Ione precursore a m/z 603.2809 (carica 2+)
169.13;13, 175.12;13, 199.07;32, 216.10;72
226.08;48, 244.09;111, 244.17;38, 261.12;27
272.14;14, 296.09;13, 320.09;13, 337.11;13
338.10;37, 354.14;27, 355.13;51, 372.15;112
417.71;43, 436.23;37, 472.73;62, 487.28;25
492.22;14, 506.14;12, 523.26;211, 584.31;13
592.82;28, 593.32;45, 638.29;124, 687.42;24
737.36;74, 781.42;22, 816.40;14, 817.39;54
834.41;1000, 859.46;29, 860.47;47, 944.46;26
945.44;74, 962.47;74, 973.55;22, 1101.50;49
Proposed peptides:
* NEQPVDSFNR (prob. 0.99)
Mods: none; Formula: C50H76N16O19; Mass error: -0.0 ppm; Matched intensity: 81%; Cleavages seen: 7 of 9; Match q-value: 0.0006
Matched peaks: y1 175.12, y3 436.23, y4 523.26, y5 638.29, y6 737.36, y7 834.41, y7^2 417.71, y8 962.47, b2 244.09, b3 372.15, y2-17 272.14, y7-18 816.40, y7-17 817.39, y8-18 944.46, y8-17 945.44, y8-18^2 472.73, b2-18 226.08, b3-18 354.14, b3-17 355.13, a2 216.10

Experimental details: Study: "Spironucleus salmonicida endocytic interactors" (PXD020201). The sample was prepared from Spironucleus salmonicida. Enzyme: trypsin. Instrument | Orbitrap Fusion Lumos.